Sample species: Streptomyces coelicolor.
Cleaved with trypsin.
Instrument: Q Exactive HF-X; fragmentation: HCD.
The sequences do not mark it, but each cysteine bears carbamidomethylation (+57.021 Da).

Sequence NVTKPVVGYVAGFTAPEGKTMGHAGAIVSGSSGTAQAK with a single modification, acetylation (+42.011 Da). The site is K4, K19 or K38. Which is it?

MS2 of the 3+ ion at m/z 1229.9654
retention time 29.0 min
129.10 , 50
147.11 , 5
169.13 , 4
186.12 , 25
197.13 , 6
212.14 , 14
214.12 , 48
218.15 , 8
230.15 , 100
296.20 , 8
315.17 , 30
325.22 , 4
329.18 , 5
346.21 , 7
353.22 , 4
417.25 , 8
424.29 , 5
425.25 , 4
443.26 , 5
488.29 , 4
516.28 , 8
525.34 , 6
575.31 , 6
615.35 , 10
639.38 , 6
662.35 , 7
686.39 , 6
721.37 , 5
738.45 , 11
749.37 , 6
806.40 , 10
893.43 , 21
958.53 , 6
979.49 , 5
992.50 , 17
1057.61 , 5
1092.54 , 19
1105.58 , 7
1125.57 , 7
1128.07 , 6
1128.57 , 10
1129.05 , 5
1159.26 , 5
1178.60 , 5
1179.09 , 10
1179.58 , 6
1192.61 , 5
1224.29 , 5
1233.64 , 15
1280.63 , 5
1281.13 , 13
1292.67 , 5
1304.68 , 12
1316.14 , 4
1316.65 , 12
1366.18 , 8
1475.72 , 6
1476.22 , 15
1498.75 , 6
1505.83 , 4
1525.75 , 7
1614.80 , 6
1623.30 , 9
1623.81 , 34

Judged by b7 at 738.45, y23^2 at 1092.54 and y34^2 at 1623.30, the fit is to K19 and not to K4. The fragment evidence, y10 at 893.43, y11 at 992.50 and y14 at 1233.64, agrees with K19 but not with K38. The modification is assigned to K19: NVTKPVVGYVAGFTAPEGK[Acetyl]TMGHAGAIVSGSSGTAQAK.

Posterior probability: 99%
Identified fragments:
ion	m/z
int(TK)	230.15
y1-H2O	129.10
b2	214.12
y34^2 M+1	1623.81
b3	315.17
a2	186.12
y10	893.43
y23^2	1092.54
y11	992.50
y31^2 M+1	1476.22
y14	1233.64
int(TK-H2O)	212.14
y27^2 M+1	1281.13
y28^2 M+1	1316.65
y15	1304.68
b7	738.45
y25^2 M+1	1179.09
int(PVVGYV)	615.35
y24^2 M+1	1128.57
y9	806.40
y34^2	1623.30
y4	417.25
int(PVVGY)	516.28
y2	218.15
int(PVV)	296.20
y7	662.35
y3	346.21
y12	1105.58
int(PV)	197.13
y24^2	1128.07
y8	749.37
y17	1498.75
y34-NH3^2	1614.80
b6	639.38
y6	575.31
b9	958.53
y31^2	1475.72
int(KPVV)	424.29
y25^2	1178.60
b10	1057.61
y16^2	721.37
b23^2	1192.61
y27^2	1280.63
y21^2	979.49
y1	147.11
b4	443.26
y3-NH3	329.18
p-NH3^3	1224.29
int(PVVG)	353.22
b4-H2O	425.25
y28^2	1316.14
int(PV-CO)	169.13
int(KPV)	325.22